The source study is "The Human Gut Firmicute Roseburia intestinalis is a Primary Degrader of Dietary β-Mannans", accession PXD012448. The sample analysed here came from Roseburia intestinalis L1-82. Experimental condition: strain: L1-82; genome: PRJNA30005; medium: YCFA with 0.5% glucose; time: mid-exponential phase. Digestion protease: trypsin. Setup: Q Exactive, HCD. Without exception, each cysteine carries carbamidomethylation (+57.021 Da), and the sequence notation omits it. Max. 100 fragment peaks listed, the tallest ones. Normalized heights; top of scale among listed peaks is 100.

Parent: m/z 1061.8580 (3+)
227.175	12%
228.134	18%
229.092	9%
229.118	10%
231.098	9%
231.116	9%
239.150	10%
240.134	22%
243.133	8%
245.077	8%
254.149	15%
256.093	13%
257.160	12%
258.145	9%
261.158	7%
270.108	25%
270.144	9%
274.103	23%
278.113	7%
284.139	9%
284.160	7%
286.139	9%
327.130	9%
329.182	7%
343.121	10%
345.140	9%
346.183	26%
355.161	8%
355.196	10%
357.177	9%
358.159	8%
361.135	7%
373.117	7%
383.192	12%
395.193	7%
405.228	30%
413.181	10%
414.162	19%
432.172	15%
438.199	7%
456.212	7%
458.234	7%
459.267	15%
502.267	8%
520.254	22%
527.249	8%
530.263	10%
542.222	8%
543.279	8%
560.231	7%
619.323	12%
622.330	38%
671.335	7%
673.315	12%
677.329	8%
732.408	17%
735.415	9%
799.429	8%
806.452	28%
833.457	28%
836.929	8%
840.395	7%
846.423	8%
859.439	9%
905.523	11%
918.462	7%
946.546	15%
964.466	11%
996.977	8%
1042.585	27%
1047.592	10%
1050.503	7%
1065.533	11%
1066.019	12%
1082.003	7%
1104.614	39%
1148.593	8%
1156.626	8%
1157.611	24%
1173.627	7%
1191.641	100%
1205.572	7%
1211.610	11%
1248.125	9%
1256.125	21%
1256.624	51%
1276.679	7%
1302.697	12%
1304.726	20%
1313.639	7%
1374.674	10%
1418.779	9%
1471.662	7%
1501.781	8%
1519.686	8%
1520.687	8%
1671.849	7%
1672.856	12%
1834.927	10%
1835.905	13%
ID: AVGESVQKPWEYYNNNISGTLTLVDVMR [probable]
PTMs: none | Precursor mass error: -5.8 ppm | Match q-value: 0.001 | Precursor neutral mass: 3182.552 Da
Fragment assignments:
1191.641 y(11)
1104.614 y(10)
405.228 y(3)
833.457 y(7)
274.103 internal GES
520.254 y(4)
240.134 internal ISG-H2O
1304.726 y(12)
228.134 b(3)
732.408 y(6)
946.546 y(8)
256.093 internal GES-H2O
619.323 y(5)
1065.533 b(10)-NH3
1211.610 b(11)
1374.674 b(12)
1047.592 y(9)
413.181 internal PWE
258.145 internal ISG
1418.779 y(13)
286.139 internal VGE
357.177 b(4)
1248.125 y(21)-H2O++
996.977 b(17)++
799.429 b(8)
543.279 b(6)
671.335 b(7)
1173.627 y(11)-H2O
329.182 a(4)